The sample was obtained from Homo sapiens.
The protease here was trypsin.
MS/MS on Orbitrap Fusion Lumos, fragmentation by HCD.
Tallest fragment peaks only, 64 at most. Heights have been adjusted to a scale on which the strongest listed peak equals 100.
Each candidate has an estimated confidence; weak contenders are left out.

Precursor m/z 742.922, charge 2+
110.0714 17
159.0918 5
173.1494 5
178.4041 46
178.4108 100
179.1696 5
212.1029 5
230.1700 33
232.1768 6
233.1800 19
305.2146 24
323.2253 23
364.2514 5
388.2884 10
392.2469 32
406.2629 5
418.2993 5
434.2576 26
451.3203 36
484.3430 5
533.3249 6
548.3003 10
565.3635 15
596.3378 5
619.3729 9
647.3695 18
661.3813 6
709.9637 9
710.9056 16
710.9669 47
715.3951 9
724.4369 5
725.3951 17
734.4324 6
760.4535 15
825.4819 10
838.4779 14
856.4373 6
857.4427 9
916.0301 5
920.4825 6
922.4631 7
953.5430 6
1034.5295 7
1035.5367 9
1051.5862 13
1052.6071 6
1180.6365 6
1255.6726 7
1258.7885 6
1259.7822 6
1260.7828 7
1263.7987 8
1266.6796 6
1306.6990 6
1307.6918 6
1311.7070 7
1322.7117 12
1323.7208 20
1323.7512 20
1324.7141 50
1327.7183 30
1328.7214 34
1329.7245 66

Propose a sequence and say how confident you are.
- (+304.21)-ENVLC(+57.02)NK(+304.21)	confident, 99%

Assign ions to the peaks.
cleaved tag 305.2146, a1 406.2629, b1 434.2576, y1 451.3203, b2 548.3003, y2 565.3635, a3 619.3729, b3 647.3695, y3 725.3951, b4 760.4535, y4 838.4779, b5 920.4825, b6 1034.5295, y6 1051.5862
Probably mixed in: (+304.21)-EVQTC(+57.02)LK(+304.21) [z=2] - b2 533.3249, b3 661.3813, y3 724.4369, y4 825.4819, b5 922.4631, y5 953.5430, y6 1052.6071